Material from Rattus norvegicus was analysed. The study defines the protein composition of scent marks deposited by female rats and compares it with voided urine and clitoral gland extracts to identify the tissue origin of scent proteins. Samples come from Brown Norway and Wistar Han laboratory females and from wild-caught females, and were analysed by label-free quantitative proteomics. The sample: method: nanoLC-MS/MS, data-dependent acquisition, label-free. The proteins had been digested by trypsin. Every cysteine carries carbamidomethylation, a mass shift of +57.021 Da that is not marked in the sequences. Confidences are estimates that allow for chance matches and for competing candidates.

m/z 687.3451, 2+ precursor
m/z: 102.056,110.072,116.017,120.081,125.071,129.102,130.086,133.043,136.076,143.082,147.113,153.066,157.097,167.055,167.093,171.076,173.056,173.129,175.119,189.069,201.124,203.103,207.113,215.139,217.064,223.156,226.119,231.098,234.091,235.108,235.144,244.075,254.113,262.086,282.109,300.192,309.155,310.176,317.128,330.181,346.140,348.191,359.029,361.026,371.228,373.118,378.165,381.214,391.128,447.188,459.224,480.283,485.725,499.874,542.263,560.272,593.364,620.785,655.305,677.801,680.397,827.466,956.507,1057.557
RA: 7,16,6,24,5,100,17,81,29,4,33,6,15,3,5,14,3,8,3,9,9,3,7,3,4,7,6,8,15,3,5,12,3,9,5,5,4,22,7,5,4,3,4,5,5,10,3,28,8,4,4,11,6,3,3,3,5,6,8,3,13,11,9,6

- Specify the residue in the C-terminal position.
  Lysine (K)

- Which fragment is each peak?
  [(147.113, "y1 +K"), (310.176, "y2 +Y"), (381.214, "y3 +A"), (480.283, "y4 +V"), (593.364, "y5 +L"), (680.397, "y6 +S"), (827.466, "y7 +F"), (956.507, "y8 +E"), (1057.557, "y9 +T"), (157.097, "b2 +GV"), (317.128, "b3 +C"), (130.086, "y1-NH3"), (129.102, "a2"), (173.129, "internal SL-CO"), (201.124, "internal SL"), (203.103, "internal TE-CO"), (207.113, "internal FS-CO"), (231.098, "internal TE"), (234.091, "internal CT-CO"), (235.108, "internal FS"), (244.075, "internal CT-H2O"), (262.086, "internal CT"), (300.192, "internal SLV"), (330.181, "internal FSL-H2O"), (348.191, "internal FSL"), (371.228, "internal SLVA"), (373.118, "internal CTE-H2O"), (378.165, "internal TEF"), (391.128, "internal CTE"), (102.056, "imm. E"), (120.081, "imm. F"), (133.043, "imm. C(cam)"), (136.076, "imm. Y")]

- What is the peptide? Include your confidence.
  GVCTEFSLVAYK
Confidence: 0.99
Other candidates: none